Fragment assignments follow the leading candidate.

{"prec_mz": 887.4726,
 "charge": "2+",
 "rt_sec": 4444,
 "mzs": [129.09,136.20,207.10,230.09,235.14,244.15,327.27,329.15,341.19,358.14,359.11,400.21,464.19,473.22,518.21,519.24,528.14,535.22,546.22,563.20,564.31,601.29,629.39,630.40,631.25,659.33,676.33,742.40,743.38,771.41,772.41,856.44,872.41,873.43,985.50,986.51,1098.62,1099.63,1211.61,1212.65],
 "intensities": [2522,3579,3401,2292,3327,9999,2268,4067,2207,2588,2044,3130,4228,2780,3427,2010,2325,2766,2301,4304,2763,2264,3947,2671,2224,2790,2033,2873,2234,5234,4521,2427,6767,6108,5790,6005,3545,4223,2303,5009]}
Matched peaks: 244.15 = y2+ | 473.22 = y4+ | 601.29 = y5+ | 771.41 = y7+ | 872.41 = y8+ | 985.50 = y9+ | 1098.62 = y10+ | 1211.61 = y11+ | 235.14 = b2+ | 464.19 = b4+ | 563.20 = b5+ | 676.33 = b6+ | 129.09 = y1-H2O+ | 341.19 = y3-H2O+ | 546.22 = b5-NH3+ | 659.33 = b6-NH3+ | 986.51 = b9-NH3+ | 207.10 = a2+ | 535.22 = a5+ | 136.20 = Imm-Y
Top hit: AYDNVLLITGIQNDPK
ID confidence: secure
Could also be: nothing close
Modifications: none
Elemental formula: C79H128N20O26
Precursor error: -0.1 ppm
Species: Salmonella phage
Measured neutral mass: 1772.931 Da

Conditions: Sample origin: Salmonella phage SPN3US. The sample: material: cells; medium: M9CA medium with glucose. The protease used was trypsin. Tandem mass spectra were obtained on Orbitrap Fusion Lumos. Fragment masses are of low resolution, good to about 0.5 m/z.